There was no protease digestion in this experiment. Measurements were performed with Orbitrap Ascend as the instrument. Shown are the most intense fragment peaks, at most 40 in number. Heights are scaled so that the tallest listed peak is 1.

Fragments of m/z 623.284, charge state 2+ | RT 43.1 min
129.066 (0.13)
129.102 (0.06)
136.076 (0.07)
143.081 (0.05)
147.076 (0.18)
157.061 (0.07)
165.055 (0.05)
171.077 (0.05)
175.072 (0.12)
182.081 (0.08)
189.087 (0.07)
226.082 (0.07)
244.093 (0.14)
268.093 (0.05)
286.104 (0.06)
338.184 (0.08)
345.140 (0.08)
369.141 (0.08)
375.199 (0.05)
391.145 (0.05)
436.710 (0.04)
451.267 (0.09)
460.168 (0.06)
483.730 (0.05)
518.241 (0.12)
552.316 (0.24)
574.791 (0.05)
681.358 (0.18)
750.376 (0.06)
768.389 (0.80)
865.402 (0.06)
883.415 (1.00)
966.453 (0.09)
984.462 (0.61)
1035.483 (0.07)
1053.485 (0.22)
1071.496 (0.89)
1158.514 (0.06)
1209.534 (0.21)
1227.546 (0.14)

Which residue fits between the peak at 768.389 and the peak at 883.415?
Gap: 115.026 | Match: aspartate (D) | Residue mass: 115.027

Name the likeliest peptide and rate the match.
#1 SSSTDSETLRY (near certain)

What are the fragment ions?
182.08 = y1, 338.18 = y2, 451.27 = y3, 552.32 = y4, 681.36 = y5, 768.39 = y6, 883.42 = y7, 984.46 = y8, 1071.50 = y9, 175.07 = b2, 750.38 = y6-H2O, 865.40 = y7-H2O, 966.45 = y8-H2O, 483.73 = y8-H2O++, 1053.49 = y9-H2O, 157.06 = b2-H2O, 244.09 = b3-H2O, 345.14 = b4-H2O, 460.17 = b5-H2O, 147.08 = a2, 171.08 = int ST-H2O, 189.09 = int ST, 391.15 = int SSTD, 136.08 = imm Y

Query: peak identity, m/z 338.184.
What appears at m/z 338.184 is y2, namely the last 2 residues (RY), charge 1+.

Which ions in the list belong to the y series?
y1, y2, y3, y4, y5, y6, y7, y8 and y9.